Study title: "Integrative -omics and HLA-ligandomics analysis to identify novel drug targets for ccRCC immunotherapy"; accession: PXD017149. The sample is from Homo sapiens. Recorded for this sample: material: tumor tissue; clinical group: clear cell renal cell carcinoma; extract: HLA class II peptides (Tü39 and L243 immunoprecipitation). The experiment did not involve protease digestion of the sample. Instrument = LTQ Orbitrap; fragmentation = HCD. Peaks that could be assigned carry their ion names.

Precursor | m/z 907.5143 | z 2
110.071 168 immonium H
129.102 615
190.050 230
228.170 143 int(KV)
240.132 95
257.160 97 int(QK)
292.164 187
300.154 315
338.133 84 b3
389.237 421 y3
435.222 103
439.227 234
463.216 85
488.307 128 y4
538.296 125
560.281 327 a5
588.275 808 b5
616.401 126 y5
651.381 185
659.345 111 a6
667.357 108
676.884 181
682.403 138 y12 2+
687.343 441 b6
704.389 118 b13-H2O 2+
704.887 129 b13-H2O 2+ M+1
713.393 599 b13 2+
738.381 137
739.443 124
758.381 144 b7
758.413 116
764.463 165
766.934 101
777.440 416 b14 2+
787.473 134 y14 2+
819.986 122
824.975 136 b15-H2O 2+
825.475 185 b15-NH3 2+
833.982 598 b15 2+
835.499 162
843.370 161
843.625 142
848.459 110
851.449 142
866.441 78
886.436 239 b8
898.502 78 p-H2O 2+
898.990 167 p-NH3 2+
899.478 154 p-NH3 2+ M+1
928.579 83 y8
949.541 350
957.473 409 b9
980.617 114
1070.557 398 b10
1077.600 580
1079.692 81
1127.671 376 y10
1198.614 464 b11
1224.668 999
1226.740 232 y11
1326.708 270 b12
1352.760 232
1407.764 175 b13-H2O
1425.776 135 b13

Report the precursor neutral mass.
Applying (m/z − 1.00728) × 2 yields 1813.014 Da.

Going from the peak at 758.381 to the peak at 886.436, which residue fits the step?
The residue matching the gap of 128.055 is glutamine (Q), residue mass 128.059.

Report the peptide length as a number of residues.
Peptide length = 16 residues.

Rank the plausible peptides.
1) (-17.03)-QEPLHVAQALQKVKIE (confidence 0.99)
Likely interfering peptide: LGEYKFQNALLVRYT [z=2] - 300.154 [b3]; 439.227 [y3]; 463.216 [b4]; 538.296 [y4]; 651.381 [y5]; 738.381 [b6]; 764.463 [y6]; 835.499 [y7]; 866.441 [b7]; 949.541 [y8]; 1077.600 [y9]; 1224.668 [y10]; 1352.760 [y11]